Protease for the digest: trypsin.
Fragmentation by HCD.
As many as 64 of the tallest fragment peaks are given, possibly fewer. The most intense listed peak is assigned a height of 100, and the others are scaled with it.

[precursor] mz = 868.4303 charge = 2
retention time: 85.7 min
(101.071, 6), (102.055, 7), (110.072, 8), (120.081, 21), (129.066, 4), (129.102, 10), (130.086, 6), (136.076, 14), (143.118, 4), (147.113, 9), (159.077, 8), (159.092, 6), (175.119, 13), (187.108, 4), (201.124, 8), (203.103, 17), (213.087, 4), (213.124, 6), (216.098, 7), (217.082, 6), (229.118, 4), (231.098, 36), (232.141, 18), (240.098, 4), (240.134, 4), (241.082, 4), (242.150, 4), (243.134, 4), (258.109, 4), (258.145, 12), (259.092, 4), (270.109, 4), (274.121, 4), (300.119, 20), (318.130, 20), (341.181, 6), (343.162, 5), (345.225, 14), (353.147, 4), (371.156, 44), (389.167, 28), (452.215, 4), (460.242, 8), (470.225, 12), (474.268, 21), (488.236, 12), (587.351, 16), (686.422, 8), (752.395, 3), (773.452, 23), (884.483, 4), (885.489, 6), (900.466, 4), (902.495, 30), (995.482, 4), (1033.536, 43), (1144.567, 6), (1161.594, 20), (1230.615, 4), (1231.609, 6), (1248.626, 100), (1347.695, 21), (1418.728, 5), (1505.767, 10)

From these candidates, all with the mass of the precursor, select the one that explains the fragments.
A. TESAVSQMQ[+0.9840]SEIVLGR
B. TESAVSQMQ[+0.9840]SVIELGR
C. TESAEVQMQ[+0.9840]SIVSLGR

The answer is B. Looking at matched b and y ions, we get 16 for A, 18 for B and 9 for C.

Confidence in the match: confident, 99%
Explained peaks:
| m/z | ion |
|---|---|
| 101.071 | imm Q |
| 102.055 | imm E |
| 159.077 | int. SA |
| 175.119 | y1 |
| 187.108 | int. VS |
| 203.103 | a2 |
| 213.087 | b2-H2O |
| 216.098 | int. SQ |
| 217.082 | int. ES |
| 231.098 | b2 |
| 232.141 | y2 |
| 240.134 | int. SAV-H2O |
| 243.134 | int. IE |
| 258.145 | int. SAV |
| 300.119 | b3-H2O |
| 318.130 | b3 |
| 345.225 | y3 |
| 371.156 | b4-H2O |
| 389.167 | b4 |
| 460.242 | a5 |
| 470.225 | b5-H2O |
| 474.268 | y4 |
| 488.236 | b5 |
| 587.351 | y5 |
| 686.422 | y6 |
| 773.452 | y7 |
| 884.483 | y8-H2O |
| 902.495 | y8 |
| 1033.536 | y9 |
| 1144.567 | y10-NH3 |
| 1161.594 | y10 |
| 1230.615 | y11-H2O |
| 1231.609 | y11-NH3 |
| 1248.626 | y11 |
| 1347.695 | y12 |
| 1418.728 | y13 |
| 1505.767 | y14 |